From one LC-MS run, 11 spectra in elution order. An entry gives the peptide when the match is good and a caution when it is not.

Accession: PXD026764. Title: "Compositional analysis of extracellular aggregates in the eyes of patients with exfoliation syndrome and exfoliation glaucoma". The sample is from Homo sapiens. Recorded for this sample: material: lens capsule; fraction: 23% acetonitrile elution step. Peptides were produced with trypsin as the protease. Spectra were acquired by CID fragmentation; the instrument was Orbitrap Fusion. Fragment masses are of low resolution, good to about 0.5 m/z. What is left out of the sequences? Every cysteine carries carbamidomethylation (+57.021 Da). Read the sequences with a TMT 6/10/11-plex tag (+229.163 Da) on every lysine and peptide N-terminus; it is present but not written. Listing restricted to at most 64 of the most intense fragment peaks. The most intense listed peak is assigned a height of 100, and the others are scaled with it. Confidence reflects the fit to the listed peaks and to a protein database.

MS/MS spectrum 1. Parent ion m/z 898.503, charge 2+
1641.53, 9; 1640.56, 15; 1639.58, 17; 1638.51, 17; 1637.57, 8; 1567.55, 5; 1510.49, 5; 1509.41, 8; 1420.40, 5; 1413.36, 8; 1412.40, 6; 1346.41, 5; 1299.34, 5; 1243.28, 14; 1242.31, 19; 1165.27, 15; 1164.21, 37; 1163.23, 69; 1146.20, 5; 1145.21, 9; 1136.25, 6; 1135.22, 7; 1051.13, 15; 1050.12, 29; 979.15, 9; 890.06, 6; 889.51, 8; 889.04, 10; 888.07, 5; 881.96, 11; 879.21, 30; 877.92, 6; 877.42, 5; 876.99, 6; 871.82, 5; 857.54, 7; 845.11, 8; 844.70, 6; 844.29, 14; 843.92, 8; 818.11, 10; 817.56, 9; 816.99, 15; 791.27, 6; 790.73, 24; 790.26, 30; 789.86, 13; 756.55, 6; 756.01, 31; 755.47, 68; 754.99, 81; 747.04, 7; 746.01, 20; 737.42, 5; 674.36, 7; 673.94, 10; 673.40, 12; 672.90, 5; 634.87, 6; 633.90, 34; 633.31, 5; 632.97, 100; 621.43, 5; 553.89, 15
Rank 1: GPP[Oxidation]GPP[Oxidation]GSAALP[Oxidation]GSK, tentative, 60%; none of these, tentative, 40%
Peaks accounted for: 632.97 [y4+]; 754.99 [y14++]; 1163.23 [b11+]; 1164.21 [b11+ isotope]; 1050.12 [b10+]; 746.01 [y5+ or b6-H2O+]; 1242.31 [y11+]; 553.89 [b4+]; 1051.13 [b10+ isotope]; 1243.28 [y11+ isotope]; 889.04 [parent-H2O++]; 979.15 [b9+]; 1145.21 [y10+ or b11-H2O+]; 1509.41 [y14+]; 1135.22 [a11+]; 1412.40 [y13+]; 888.07 [y7+]; 1420.40 [b14+]; 1510.49 [y14+ isotope]; 621.43 [y11++]; 1299.34 [y12+]

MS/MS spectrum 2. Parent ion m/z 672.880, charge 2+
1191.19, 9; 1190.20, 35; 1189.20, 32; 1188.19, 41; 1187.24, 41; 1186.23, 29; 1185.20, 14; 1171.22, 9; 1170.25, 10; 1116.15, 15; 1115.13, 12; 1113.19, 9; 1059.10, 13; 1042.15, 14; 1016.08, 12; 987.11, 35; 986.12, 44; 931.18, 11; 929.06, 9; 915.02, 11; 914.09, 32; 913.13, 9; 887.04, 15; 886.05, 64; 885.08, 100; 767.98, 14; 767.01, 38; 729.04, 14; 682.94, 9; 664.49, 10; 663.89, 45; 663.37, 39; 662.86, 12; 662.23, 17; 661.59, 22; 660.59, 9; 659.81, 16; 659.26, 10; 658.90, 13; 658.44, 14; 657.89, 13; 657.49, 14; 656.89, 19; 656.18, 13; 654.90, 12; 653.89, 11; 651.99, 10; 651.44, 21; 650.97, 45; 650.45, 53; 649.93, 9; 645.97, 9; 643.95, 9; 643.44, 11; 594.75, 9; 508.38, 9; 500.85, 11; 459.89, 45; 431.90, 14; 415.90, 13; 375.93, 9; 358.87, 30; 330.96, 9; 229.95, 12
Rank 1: Q[Deamidated]TPPLFQAGR, good, 95%
Mods: deamidation on Q1
From protein: Meteorin (METRN, Q9UJH8)
Peaks accounted for: 885.08 [y8+]; 886.05 [y8+ isotope]; 663.89 [parent-H2O++]; 459.89 [b2+]; 986.12 [y9+]; 767.01 [b5+]; 987.11 [y9+ isotope]; 914.09 [b6+]; 358.87 [b1+]; 431.90 [a2+]; 1042.15 [b7+]; 767.98 [b5+ isotope]; 915.02 [b6+ isotope]; 653.89 [b4+]; 1170.25 [b9+]; 1171.22 [b9+ isotope]; 330.96 [a1+]; 1113.19 [b8+]

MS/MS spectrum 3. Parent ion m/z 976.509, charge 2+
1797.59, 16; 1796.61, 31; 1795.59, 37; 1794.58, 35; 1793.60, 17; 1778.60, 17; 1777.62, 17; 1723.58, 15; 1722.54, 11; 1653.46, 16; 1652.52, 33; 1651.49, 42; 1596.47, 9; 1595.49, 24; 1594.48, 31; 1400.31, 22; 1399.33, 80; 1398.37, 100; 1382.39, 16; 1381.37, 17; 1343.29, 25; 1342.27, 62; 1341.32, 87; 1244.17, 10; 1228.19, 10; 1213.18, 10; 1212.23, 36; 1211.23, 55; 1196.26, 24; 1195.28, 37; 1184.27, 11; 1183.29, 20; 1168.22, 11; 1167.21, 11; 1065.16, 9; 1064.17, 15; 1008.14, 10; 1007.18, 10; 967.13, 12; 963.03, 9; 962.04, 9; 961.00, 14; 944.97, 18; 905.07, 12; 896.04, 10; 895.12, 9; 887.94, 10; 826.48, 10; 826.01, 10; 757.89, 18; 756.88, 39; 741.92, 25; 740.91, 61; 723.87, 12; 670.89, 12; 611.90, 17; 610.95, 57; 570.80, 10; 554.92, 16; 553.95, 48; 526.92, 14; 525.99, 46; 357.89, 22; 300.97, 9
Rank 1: AGPVGP[Oxidation]P[Oxidation]GLGFP[Oxidation]GPP[Oxidation]GER, fair, 65%; none of these, speculative, 35%
Peaks accounted for: 1398.37 [y14+]; 1341.32 [y13+]; 1399.33 [y14+ isotope]; 1342.27 [y13+ isotope]; 740.91 [y7+]; 610.95 [b5+ or y6-NH3+]; 1211.23 [b11+ or y12-NH3+]; 553.95 [b4+]; 1651.49 [y17+]; 1652.52 [y17+ isotope]; 1594.48 [y16+]; 741.92 [y7+ isotope]; 1595.49 [y16+ isotope]; 357.89 [b2+]; 1381.37 [b13+ or y14-NH3+]; 1778.60 [b17+ isotope]; 1777.62 [b17+]; 554.92 [b4+ isotope]; 1064.17 [b10+]; 967.13 [parent-H2O++]; 1007.18 [b9+]; 826.01 [y17++]; 1228.19 [y12+]; 300.97 [b1+]; 1065.16 [b10+ isotope]

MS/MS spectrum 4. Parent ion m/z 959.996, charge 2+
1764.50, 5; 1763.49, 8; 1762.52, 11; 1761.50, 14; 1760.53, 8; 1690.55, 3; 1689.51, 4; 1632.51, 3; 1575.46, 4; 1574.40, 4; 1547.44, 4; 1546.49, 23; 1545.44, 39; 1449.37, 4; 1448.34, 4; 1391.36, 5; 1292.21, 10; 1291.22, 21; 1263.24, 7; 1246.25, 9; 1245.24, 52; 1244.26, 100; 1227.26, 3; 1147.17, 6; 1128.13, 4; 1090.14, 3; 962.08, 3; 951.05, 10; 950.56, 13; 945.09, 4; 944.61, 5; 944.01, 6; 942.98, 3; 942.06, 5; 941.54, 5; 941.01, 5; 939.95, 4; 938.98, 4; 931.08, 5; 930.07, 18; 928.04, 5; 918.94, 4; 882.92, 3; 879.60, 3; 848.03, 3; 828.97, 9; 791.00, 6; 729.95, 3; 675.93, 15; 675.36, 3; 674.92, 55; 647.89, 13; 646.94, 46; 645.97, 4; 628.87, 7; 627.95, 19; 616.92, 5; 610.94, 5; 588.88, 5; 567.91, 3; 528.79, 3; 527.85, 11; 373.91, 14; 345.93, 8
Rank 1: GSPGFPGEP[Oxidation]GYP[Oxidation]GLIGR, fair, 70%; none of these, speculative, 30%
Peaks accounted for: 1244.26 [y12+]; 674.92 [b5+]; 1245.24 [y12+ isotope]; 646.94 [a5+]; 1545.44 [y15+]; 1546.49 [y15+ isotope]; 1291.22 [b11+]; 627.95 [y6+]; 930.07 [a8+]; 373.91 [b2+]; 950.56 [parent-H2O++]; 527.85 [b4+]; 1292.21 [b11+ isotope]; 828.97 [b7+]; 345.93 [a2+]; 1263.24 [a11+]; 628.87 [y6+ isotope]; 944.01 [y9-NH3+]; 791.00 [y7+]; 1147.17 [y11+]; 1391.36 [y13+]; 610.94 [y6-NH3+]; 1448.34 [y14+]; 1575.46 [b14+ isotope]; 1574.40 [b14+]; 1128.13 [b10+]; 1449.37 [y14+ isotope]; 1090.14 [y10+]; 1227.26 [y12-NH3+]; 848.03 [y8+]; 528.79 [b4+ isotope]; 1632.51 [y16+]

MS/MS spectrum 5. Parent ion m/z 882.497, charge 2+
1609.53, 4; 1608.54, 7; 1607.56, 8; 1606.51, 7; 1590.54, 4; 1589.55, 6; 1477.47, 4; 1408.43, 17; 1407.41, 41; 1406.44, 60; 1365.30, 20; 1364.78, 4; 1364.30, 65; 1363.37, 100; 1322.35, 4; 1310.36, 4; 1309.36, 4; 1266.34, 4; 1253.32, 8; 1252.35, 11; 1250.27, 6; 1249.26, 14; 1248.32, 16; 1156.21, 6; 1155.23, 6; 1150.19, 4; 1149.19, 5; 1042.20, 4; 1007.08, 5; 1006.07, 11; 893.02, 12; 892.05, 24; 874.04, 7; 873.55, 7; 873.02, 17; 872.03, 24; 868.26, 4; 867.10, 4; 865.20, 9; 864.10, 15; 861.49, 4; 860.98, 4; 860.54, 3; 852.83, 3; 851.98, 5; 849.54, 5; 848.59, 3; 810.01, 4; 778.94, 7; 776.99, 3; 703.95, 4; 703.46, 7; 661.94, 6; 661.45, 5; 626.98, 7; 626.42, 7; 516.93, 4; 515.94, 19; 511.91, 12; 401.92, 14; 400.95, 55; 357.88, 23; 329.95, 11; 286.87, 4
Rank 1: GAPGPP[Oxidation]GLP[Oxidation]GSVDLLR, fair, 70%; none of these, speculative, 30%
Peaks accounted for: 1363.37 [b13+]; 1364.30 [b13+ isotope]; 1406.44 [y14+]; 400.95 [y3+]; 1407.41 [y14+ isotope]; 872.03 [y8+]; 892.05 [b8+]; 357.88 [b2+]; 515.94 [y4+]; 873.02 [y8+ isotope]; 1248.32 [b12+]; 864.10 [a8+]; 401.92 [y3+ isotope]; 1249.26 [b12+ isotope]; 893.02 [b8+ isotope]; 511.91 [b4+]; 329.95 [a2+]; 1252.35 [y12+]; 1253.32 [y12+ isotope]; 1589.55 [b15+]; 1155.23 [y11+]; 1149.19 [b11+]; 1309.36 [y13+]; 1477.47 [y15+]; 516.93 [y4+ isotope]; 286.87 [b1+]; 1310.36 [y13+ isotope]; 1042.20 [y10+]; 1590.54 [b15+ isotope]; 1150.19 [b11+ isotope]

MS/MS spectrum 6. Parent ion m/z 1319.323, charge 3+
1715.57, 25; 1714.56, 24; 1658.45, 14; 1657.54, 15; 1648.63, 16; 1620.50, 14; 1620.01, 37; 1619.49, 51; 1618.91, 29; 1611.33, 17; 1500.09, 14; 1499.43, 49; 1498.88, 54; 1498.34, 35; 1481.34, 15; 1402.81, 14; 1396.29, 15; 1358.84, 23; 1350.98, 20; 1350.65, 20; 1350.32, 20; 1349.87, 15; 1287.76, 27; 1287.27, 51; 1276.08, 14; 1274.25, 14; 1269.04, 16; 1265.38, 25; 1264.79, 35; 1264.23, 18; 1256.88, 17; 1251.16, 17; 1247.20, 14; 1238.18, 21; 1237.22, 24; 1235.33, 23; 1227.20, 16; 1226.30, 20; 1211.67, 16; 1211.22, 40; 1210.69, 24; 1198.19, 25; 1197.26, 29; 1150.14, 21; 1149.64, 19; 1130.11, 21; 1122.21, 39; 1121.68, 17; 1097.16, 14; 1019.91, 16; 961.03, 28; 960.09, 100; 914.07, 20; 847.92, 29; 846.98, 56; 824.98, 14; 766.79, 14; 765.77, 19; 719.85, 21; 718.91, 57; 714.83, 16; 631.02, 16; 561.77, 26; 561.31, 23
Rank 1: GFP[Oxidation]GDAGLP[Oxidation]GPP[Oxidation]GFLGPP[Oxidation]GPAGTP[Oxidation]GQIDCDTDVKR, speculative, 30%; none of these, fair, 70%
Peaks accounted for: 960.09 [b8+]; 718.91 [b5+]; 1498.88 [y27++]; 1619.49 [y30++]; 1211.22 [b24++]; 1122.21 [y7+]; 961.03 [b8+ isotope]; 1715.57 [b16+ isotope]; 1714.56 [b16+]; 1237.22 [y8+]; 719.85 [b5+ isotope]; 1238.18 [y8+ isotope]; 1150.14 [y20++]; 1130.11 [b10+]; 1350.98 [b27-H2O++]; 1350.32 [y9+]; 1121.68 [y19++]; 1648.63 [y12+]; 631.02 [y3+]; 1657.54 [b15+]; 1658.45 [b15+ isotope]

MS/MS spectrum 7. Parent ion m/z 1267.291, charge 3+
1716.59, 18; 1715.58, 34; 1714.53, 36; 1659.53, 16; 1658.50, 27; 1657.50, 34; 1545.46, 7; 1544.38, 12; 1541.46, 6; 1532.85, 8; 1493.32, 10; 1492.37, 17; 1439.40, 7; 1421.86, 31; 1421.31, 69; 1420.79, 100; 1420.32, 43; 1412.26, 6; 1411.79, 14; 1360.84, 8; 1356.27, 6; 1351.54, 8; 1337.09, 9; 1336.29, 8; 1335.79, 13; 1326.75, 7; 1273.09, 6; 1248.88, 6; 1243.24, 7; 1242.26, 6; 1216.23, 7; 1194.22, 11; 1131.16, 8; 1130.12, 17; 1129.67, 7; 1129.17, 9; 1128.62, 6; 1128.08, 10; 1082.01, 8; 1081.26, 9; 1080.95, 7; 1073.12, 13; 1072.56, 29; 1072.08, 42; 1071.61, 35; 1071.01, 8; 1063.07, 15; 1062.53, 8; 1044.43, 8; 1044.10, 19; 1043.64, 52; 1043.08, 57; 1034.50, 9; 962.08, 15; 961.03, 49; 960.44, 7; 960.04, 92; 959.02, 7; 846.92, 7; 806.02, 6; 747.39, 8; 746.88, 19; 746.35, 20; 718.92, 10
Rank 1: GFP[Oxidation]GDAGLP[Oxidation]GPP[Oxidation]GFLGPP[Oxidation]GPAGTP[Oxidation]GQIDCDTDVK, speculative, 30%; none of these, fair, 70%
Peaks accounted for: 1420.79 [y26++]; 960.04 [b8+]; 1043.08 [y18++]; 1072.08 [y19++]; 1714.53 [b16+]; 1657.50 [b15+]; 1715.58 [b16+ isotope]; 1658.50 [b15+ isotope]; 746.88 [y11++]; 1492.37 [y11+]; 1130.12 [b10+]; 1335.79 [y24++]; 1544.38 [b14+]; 1194.22 [y8+]; 1128.08 [y20++]; 718.92 [b5+]; 1493.32 [y11+ isotope]; 1081.26 [y7+]; 1131.16 [b10+ isotope]; 1545.46 [b14+ isotope]; 806.02 [y5+]

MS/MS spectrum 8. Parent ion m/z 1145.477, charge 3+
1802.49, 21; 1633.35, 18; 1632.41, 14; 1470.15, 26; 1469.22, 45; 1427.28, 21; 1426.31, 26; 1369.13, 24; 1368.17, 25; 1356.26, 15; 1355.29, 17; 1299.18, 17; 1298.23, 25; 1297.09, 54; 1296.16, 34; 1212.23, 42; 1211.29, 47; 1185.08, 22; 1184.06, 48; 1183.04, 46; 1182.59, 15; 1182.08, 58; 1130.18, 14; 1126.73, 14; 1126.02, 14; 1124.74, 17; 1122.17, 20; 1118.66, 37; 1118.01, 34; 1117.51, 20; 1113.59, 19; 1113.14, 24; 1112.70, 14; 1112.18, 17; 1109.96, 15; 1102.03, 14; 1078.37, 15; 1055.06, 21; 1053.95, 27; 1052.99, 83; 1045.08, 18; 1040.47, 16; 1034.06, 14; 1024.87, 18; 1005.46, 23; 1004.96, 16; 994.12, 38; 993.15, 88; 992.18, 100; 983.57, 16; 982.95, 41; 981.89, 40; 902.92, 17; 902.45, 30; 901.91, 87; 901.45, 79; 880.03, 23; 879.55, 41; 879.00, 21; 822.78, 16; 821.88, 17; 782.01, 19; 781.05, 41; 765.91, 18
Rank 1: QFLYGGCEGNAN[Deamidated]NFYTWEACDDACWR, speculative, 30%; QFLYGGCEGNANN[Deamidated]FYTWEACDDACWR, speculative, 30%; QFLYGGCEGN[Deamidated]ANNFYTWEACDDACWR, speculative, 20%; Q[Deamidated]FLYGGCEGNANNFYTWEACDDACWR, speculative, 10%
From protein: Tissue factor pathway inhibitor 2 (TFPI2, P48307)
Peaks accounted for for the leading candidate: 901.91 [b14++]; 1052.99 [y8+]; 1182.08 [y9+]; 1469.22 [y11+]; 781.05 [b4+]; 982.95 [b15++]; 981.89 [y7+]; 1118.01 [b17-H2O++]; 1053.95 [y8+ isotope]; 1470.15 [y11+ isotope]; 1426.31 [b11+]; 1368.17 [y10+]; 1369.13 [y10+ isotope]; 1427.28 [b11+ isotope]; 1802.49 [b14+]; 782.01 [b4+ isotope]; 1024.87 [b16-H2O++]; 821.88 [y6+]; 1355.29 [b10+]; 1040.47 [y16++]; 1004.96 [y15++]; 1356.26 [b10+ isotope]; 1632.41 [y12+]; 1126.73 [b17++]; 1126.02 [y18++]; 1034.06 [b16++]

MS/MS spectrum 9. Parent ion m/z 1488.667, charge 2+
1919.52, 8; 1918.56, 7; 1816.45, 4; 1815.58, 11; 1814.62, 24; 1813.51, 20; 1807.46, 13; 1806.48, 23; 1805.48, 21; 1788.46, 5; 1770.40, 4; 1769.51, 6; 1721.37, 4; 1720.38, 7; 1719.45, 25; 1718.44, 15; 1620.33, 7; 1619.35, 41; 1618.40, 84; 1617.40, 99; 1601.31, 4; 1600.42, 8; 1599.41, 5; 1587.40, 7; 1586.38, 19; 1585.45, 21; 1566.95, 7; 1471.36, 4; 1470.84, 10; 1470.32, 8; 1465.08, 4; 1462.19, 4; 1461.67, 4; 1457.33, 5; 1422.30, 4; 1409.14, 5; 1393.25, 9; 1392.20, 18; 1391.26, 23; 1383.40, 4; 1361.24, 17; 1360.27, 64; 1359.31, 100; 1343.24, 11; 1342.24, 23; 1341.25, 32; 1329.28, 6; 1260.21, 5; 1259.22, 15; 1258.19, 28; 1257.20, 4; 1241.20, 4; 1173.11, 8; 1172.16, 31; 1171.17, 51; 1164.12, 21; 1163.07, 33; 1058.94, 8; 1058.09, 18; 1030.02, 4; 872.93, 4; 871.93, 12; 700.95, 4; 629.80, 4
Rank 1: NDYSYWLSTPEPMPMSM[Oxidation]APITGEN, speculative, 35%; NDYSYWLSTPEPMPM[Oxidation]SMAPITGEN, speculative, 20%; NDYSYWLSTPEPMP[Oxidation]MSMAPITGEN, speculative, 10%; NDYSYWLSTPEPMPMSMAP[Oxidation]ITGEN, speculative, 5%; none of these, speculative, 30%
Peaks accounted for for the leading candidate: 1359.31 [b9+]; 1617.40 [y15+]; 1618.40 [y15+ isotope]; 1360.27 [b9+ isotope]; 1171.17 [b7+]; 1163.07 [y11+]; 1341.25 [b9-H2O+]; 1172.16 [b7+ isotope]; 1258.19 [b8+]; 1814.62 [b13+ isotope]; 1391.26 [y13+]; 1806.48 [y17+ isotope]; 1585.45 [b11+]; 1805.48 [y17+]; 1164.12 [y11+ isotope]; 1813.51 [b13+]; 1586.38 [b11+ isotope]; 1392.20 [y13+ isotope]; 1058.09 [b6+]; 1259.22 [b8+ isotope]; 1718.44 [y16+]; 871.93 [b5+]; 1919.52 [y18+ isotope]; 1058.94 [b6+ isotope]; 1600.42 [y15-NH3+]; 1918.56 [y18+]; 1788.46 [y17-NH3+]; 1599.41 [y15-H2O+]; 872.93 [b5+ isotope]; 700.95 [y7+]; 1241.20 [b8-NH3+]; 1601.31 [y15-NH3+ isotope]

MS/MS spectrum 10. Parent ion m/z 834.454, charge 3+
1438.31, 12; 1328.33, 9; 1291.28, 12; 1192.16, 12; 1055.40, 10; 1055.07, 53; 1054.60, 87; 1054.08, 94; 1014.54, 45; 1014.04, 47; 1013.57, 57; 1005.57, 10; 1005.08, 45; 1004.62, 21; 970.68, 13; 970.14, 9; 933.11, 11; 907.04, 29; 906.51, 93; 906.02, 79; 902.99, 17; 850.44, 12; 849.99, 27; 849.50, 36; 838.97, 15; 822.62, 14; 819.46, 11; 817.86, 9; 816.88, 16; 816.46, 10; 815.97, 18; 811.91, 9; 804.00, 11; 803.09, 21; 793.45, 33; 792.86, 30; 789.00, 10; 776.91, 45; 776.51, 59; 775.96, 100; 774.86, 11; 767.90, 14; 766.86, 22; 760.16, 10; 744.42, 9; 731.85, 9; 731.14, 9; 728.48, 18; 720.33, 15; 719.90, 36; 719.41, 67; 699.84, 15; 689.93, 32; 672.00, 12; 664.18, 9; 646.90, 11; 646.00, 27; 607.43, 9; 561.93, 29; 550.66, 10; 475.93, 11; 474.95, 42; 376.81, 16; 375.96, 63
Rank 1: unassigned

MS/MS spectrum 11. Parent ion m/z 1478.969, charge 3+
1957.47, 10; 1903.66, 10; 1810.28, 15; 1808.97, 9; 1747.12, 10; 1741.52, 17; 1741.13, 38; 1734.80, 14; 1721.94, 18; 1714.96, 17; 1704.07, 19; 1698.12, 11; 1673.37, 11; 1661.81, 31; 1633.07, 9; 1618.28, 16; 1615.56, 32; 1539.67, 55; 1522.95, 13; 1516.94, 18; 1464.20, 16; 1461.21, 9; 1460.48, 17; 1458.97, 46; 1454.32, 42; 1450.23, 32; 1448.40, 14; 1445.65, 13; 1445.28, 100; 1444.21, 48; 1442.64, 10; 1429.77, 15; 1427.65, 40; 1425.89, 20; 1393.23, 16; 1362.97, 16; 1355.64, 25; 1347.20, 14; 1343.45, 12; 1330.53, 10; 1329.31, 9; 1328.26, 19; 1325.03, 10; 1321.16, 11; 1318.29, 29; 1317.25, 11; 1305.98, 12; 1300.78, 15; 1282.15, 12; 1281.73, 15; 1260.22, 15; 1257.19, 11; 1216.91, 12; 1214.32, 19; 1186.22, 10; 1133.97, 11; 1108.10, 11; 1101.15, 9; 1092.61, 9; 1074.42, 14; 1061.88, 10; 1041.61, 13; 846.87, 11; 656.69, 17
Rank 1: DCVDQPELANCDLILQAQLCGN[Deamidated]EYYSSFCCASCSR at M+1, speculative, 20%; DCVDQPELAN[Deamidated]CDLILQAQLCGNEYYSSFCCASCSR at M+1, speculative, 10%; DCVDQPELANCDLILQAQ[Deamidated]LCGNEYYSSFCCASCSR at M+1, speculative, 10%; DCVDQ[Deamidated]PELANCDLILQAQLCGNEYYSSFCCASCSR at M+1, speculative, 5%; none of these, tentative, 55%
Peaks accounted for for the leading candidate: 1444.21 [b23++]; 1516.94 [b24-H2O++]; 1281.73 [y21++]; 1061.88 [y17++]